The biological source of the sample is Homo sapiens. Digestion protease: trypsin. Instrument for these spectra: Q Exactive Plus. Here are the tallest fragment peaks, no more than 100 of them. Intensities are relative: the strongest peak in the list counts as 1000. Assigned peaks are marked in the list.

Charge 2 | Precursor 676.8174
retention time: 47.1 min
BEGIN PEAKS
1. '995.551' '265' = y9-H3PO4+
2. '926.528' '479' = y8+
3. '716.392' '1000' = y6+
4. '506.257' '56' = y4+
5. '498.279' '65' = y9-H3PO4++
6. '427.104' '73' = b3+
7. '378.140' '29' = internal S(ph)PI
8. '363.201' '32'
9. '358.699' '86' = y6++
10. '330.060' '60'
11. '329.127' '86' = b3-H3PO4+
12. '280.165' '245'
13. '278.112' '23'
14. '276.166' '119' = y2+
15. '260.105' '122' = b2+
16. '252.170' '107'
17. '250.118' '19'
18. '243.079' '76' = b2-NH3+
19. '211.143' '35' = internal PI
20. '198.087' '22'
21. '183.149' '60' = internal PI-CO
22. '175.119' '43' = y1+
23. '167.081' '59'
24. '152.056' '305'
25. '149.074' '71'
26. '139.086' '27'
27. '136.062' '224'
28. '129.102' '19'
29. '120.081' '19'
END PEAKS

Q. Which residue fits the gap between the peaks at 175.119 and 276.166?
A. Between the peaks lies a gap of 101.047, matching threonine (T), for which the residue mass is 101.048.

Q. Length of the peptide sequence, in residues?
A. The peptide is 11 residues long.

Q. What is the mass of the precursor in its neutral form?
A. 1351.620 Da, obtained as 2 × (m/z − 1.00728).

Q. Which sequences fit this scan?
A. MQS(ph)PIPLTETR
Reliability: very strong, 99%

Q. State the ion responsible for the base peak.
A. The m/z 716.392 peak is y6+, meaning the last 6 residues (PLTETR), charge 1+.

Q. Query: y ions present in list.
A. y1, y2, y4, y6 and y8.

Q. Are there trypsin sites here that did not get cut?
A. Zero missed sites.